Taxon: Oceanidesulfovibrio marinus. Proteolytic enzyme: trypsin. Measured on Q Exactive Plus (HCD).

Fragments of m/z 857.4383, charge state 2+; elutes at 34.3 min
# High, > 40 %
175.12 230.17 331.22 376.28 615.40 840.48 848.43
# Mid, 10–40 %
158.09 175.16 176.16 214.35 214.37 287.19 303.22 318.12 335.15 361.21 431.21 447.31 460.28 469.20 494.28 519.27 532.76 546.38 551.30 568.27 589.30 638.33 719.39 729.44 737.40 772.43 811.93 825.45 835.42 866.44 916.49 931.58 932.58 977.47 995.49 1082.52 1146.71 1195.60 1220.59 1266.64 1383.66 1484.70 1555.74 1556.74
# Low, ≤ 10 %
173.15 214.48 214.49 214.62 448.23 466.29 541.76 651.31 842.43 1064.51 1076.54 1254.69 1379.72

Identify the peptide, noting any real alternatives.
[TMT6plex]-TYGSVEESLALC[Carbamidomethyl]R (confident)

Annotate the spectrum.
230.17 -> whole tag, 331.22 -> b1, 848.43 -> y7, 175.12 -> y1, 318.12 -> y2-17, 719.39 -> y6, 494.28 -> b2, 1383.66 -> y12, 1220.59 -> y11, 737.40 -> b5, 866.44 -> b6, 1266.64 -> b10, 995.49 -> b7, 303.22 -> a1, 551.30 -> b3, 977.47 -> y8, 431.21 -> y3-17, 638.33 -> b4, 1195.60 -> b9, 1082.52 -> b8, 519.27 -> y4, 335.15 -> y2, 158.09 -> y1-17, 466.29 -> a2, 1064.51 -> b8-18, 1379.72 -> b11, 1076.54 -> y9, 448.23 -> y3

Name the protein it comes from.
Amidohydrolase (E8L03_03530, A0ABX6NCT3), residues 161 to 173 (other genes whose proteins hold it: 1).

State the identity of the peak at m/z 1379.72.
The peak at m/z 1379.72 is assigned to b11, which represents the first 11 residues (TYGSVEESLAL), charge 1+.